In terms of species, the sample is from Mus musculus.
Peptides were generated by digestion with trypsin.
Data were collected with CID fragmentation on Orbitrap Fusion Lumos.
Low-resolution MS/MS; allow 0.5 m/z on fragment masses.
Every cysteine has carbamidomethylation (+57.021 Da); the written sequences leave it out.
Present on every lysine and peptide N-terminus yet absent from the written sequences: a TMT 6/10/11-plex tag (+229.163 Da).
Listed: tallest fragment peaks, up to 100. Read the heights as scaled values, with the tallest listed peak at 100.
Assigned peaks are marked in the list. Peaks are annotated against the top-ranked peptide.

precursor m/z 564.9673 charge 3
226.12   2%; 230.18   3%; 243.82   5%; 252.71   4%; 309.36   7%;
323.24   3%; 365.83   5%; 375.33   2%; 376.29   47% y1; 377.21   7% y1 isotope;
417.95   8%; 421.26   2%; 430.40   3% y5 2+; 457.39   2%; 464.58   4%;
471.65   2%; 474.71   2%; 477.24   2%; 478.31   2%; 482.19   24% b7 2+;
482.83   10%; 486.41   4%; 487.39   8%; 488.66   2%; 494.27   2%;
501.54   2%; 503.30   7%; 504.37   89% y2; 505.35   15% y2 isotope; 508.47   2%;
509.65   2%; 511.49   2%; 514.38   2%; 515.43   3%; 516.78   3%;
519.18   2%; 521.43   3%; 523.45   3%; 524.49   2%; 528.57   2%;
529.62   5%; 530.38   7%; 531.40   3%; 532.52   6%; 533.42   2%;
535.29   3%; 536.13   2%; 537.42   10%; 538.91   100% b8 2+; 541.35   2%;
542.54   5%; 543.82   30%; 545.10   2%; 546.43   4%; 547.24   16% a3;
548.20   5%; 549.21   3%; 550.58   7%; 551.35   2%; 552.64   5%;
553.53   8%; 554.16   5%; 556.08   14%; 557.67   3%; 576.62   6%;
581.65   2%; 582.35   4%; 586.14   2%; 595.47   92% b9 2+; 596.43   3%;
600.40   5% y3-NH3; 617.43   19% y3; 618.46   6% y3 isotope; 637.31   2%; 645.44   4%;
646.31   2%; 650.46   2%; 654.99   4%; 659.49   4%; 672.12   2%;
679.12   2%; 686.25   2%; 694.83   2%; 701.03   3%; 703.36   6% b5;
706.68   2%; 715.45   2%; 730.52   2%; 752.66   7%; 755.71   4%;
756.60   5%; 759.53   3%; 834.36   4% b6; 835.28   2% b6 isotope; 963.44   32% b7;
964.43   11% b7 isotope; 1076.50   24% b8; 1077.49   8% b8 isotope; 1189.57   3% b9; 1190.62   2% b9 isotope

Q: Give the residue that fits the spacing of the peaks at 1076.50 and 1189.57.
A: The spacing comes out at 113.07. That corresponds to leucine or isoleucine (L/I), residue mass 113.08.

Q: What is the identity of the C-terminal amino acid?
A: K, lysine.

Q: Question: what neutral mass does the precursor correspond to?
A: 1691.880 Da, the result of (m/z minus 1.00728) times 3.

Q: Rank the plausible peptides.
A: DDDAGMELLQK [99%]

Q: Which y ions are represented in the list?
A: y1, y2, y3 and y5.

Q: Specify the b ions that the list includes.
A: b5, b6, b7, b8 and b9.